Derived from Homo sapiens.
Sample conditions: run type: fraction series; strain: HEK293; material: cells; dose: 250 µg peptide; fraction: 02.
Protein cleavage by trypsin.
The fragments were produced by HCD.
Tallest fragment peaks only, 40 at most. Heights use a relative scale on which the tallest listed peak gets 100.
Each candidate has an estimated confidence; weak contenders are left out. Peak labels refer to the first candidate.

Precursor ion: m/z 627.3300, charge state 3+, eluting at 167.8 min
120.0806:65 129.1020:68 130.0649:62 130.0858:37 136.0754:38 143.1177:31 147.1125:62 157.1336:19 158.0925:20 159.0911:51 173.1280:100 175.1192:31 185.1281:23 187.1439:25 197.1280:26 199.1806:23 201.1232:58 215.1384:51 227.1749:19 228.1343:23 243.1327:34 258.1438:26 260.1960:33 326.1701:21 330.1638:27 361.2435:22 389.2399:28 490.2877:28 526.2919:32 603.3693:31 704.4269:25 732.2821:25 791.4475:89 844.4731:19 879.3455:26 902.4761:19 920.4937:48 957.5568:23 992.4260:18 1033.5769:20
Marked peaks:
| m/z | ion |
|---|---|
| 147.1125 | y1 +K |
| 260.1960 | y2 +L |
| 361.2435 | y3 +T |
| 490.2877 | y4 +E |
| 603.3693 | y5 +L |
| 791.4475 | y7 +ST |
| 920.4937 | y8 +E |
| 1033.5769 | y9 +L |
| 201.1232 | b2 +TV |
| 330.1638 | b3 +Q[+0.9840] |
| 129.1020 | y1-18 |
| 130.0858 | y1-17 |
| 902.4761 | y8-18 |
| 526.2919 | b5-18 |
| 173.1280 | a2 |
| 187.1439 | internal-LT-28 |
| 197.1280 | internal-LT-18 |
| 215.1384 | internal-LT |
| 243.1327 | internal-Q[+0.9840]L |
Proposed sequence: TVQ[+0.9840]LTSSELESTLETLK
Estimated probability: 80%
Other contenders: TVQLTSSELESTLETLK isolated at M+1 (10%)
The extra dalton could be deamidation or an isotope peak.
Protein's organism: Homo sapiens | Neutral mass: 1878.968 Da